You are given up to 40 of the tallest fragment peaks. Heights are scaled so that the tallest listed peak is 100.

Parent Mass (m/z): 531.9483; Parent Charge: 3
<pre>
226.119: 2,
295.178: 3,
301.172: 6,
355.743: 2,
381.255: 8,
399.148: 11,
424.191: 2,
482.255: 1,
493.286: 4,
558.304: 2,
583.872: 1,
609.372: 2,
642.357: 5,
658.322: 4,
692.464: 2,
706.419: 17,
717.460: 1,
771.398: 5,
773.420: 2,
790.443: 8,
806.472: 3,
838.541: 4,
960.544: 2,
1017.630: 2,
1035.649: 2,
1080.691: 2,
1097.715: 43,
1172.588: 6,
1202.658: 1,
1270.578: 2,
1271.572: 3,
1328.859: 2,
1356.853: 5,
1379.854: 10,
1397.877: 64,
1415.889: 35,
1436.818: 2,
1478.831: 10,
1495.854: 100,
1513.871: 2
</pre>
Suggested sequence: S(+79.97)R(+6.02)S(+79.97)PR(+6.02)K(+4.03)PIDSLR(+6.02), 99%
Modifications: phosphorylation on S1, a heavy SILAC label on R2, phosphorylation on S3, a heavy SILAC label on R5, a SILAC label on K6 and a heavy SILAC label on R12
Precursor error: -0.4 ppm
Explained intensity: 27%
Backbone bonds with an ion: 5 of 11
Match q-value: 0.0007
Protein match: Serine/arginine repetitive matrix protein 2 (SRRM2, Q9UQ35)
Protein positions: 2675-2686
Residues the ladder does not order: S1-S3, P4-R5, I8-D9, S10-R12
Interpreted peaks: 1097.715 (y9); 706.419 (y6); 399.148 (b3-H3PO4); 381.255 (y3); 790.443 (b6-H3PO4); 838.541 (y7); 658.322 (b5-H3PO4); 1080.691 (y9-NH3); 558.304 (b9-H3PO4^2+); 609.372 (y5); 1328.859 (y11-H3PO4); 583.872 (y10-H3PO4^2+)

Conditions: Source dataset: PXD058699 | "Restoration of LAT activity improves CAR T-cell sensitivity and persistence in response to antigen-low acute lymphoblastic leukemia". The sample derives from Homo sapiens. Enzyme used for proteolysis: trypsin. Spectra were acquired on Q Exactive HF-X. Processing: isotope clusters collapsed and converted to charge 1; other peaks left as measured.